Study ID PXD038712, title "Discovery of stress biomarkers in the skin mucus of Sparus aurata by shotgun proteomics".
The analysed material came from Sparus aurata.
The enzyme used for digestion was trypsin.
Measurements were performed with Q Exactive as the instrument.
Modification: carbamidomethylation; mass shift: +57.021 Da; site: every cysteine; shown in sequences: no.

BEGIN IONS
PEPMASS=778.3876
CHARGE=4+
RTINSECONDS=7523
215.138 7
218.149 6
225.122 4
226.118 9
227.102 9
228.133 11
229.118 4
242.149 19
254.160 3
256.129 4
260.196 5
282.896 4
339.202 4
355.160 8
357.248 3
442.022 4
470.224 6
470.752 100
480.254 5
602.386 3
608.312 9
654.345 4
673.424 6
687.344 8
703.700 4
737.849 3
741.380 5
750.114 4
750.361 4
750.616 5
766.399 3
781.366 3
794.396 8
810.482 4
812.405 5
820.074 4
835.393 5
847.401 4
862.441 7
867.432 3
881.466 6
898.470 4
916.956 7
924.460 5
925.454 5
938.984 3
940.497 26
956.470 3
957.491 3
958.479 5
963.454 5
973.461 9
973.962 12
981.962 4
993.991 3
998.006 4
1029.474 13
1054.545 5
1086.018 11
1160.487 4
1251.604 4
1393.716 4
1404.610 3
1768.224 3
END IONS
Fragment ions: {"y5": 687.34, "y7 +PR": 940.50, "y7++": 470.75, "y17++": 981.96, "y24+++": 924.46, "y26++++ +PE": 750.11, "b6": 654.35, "b8 +IM": 898.47, "b14++": 794.40, "b20++": 1086.02, "int PTG": 256.13, "int PEQ": 355.16, "int PTGVD": 470.22, "int PRPE": 480.25, "int PRPEQ": 608.31, "y26++++ M+1": 750.36, "y26++++ M+2": 750.62}
Putative peptide: IPEQSVIMLHACAHNPTGVDPRPEQWK (confidence 90%)
Modifications: only the fixed ones
Theoretical neutral mass: 3109.5226 Da
Share of listed intensity explained: 46%
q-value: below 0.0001
Protein match: Aspartate aminotransferase (GOT2, A0A671UCE4)
Position in protein: 199-225
Organism: Sparus aurata
Observed mass: 3109.521 Da
Stretches of unproven order: P2-E3, Q4-V6, I7-M8, L9-H10, A11-H14, N15-D20, P21-R22, P23-K27